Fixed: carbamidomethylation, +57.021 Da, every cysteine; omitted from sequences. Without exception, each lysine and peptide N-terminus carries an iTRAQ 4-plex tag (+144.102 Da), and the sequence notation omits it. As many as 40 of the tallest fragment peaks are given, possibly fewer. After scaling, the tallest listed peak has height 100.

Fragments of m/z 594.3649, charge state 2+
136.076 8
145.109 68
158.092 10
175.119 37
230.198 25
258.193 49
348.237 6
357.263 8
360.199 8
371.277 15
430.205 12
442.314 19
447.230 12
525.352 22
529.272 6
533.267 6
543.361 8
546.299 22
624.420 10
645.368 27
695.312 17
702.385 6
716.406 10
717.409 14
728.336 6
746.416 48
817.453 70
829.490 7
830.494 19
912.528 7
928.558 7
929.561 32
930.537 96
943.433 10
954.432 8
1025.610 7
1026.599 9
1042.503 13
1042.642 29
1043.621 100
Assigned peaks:
  175.119 y1 +R
  360.199 y3 +GQ
  447.230 y4 +S
  546.299 y5 +V
  645.368 y6 +V
  746.416 y7 +T
  817.453 y8 +A
  930.537 y9 +L
  258.193 b1 +L
  371.277 b2 +L
  442.314 b3 +A
  543.361 b4 +T
  158.092 y1-NH3
  430.205 y4-NH3
  529.272 y5-NH3
  912.528 y9-H2O
  525.352 b4-H2O
  624.420 b5-H2O
  230.198 a1
  145.109 tag ion
Sequence: LLATVVSGQR [0.99]
Mods: only the fixed ones
Chemical formula: C49[13C]3H94N15[15N]O15
Theoretical neutral mass: 1186.7156 Da
Mass error: -0.3 ppm
Intensity explained: 64%
Backbone bonds with an ion: 8 of 9
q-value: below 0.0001
Precursor neutral mass: 1186.715 Da
Residues the ladder does not order: G8-Q9

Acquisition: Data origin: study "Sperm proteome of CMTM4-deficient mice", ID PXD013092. The specimen is from Mus musculus. Experimental condition: material: sperm; itraq mix: Cmtm4 knockout and wild type. Enzyme used for proteolysis: trypsin. Source instrument: Q Exactive.